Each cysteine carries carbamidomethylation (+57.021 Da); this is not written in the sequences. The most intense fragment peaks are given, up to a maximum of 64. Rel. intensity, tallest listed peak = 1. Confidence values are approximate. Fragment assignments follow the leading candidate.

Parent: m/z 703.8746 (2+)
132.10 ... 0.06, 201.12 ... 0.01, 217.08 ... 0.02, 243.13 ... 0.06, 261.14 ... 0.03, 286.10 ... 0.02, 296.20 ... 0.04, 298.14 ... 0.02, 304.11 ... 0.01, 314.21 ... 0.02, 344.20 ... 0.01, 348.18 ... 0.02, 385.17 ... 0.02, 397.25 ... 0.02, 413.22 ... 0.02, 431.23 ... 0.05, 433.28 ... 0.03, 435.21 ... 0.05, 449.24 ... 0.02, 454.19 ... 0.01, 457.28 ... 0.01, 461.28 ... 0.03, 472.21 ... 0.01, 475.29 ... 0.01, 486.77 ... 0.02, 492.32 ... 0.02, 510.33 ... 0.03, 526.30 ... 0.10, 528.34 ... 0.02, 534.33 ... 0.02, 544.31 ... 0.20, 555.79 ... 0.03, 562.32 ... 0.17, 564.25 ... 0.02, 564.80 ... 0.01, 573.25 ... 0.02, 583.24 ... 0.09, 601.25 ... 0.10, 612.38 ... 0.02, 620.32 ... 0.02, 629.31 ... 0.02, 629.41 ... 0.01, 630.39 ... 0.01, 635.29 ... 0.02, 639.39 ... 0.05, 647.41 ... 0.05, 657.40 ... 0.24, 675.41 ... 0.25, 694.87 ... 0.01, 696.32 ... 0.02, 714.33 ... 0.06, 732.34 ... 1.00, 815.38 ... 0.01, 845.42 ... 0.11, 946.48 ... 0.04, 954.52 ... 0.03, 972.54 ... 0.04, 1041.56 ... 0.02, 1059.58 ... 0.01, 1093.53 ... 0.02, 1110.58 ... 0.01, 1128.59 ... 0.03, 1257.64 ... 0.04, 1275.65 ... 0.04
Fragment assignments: {"y1": 132.10, "b2": 201.12, "int ES": 217.08, "y2-H2O": 243.13, "y2": 261.14, "int ESS-H2O": 286.10, "b3-H2O": 296.20, "int PAE": 298.14, "int ESS": 304.11, "b3": 314.21, "y3": 348.18, "int PAES": 385.17, "a4": 433.28, "y4": 435.21, "int SLFT": 449.24, "b4": 461.28, "int PAESS": 472.21, "int LFTL": 475.29, "a5": 534.33, "b5-H2O": 544.31, "b5": 562.32, "y5": 564.25, "int PAESSE": 601.25, "y6": 635.29, "a6": 647.41, "b6-H2O": 657.40, "b6": 675.41, "parent-H2O^2": 694.87, "y7-H2O": 714.33, "y7": 732.34, "y8": 845.42, "y9": 946.48, "b9-H2O": 954.52, "b9": 972.54, "b10-H2O": 1041.56, "b10": 1059.58, "y10": 1093.53, "b11-H2O": 1128.59, "b12-H2O": 1257.64, "b12": 1275.65}
Peptide: ISLFTLPAESSEI
Estimated confidence: high, 99%
Residues whose order the peaks leave open: I1-S2

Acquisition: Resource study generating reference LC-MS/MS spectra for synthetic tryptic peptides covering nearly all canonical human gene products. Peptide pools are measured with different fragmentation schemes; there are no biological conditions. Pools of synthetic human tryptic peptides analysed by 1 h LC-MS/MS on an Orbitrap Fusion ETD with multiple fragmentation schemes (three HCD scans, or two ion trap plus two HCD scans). The sample: run type: standard. Ions fragmented via HCD. The peptides are synthetic standards.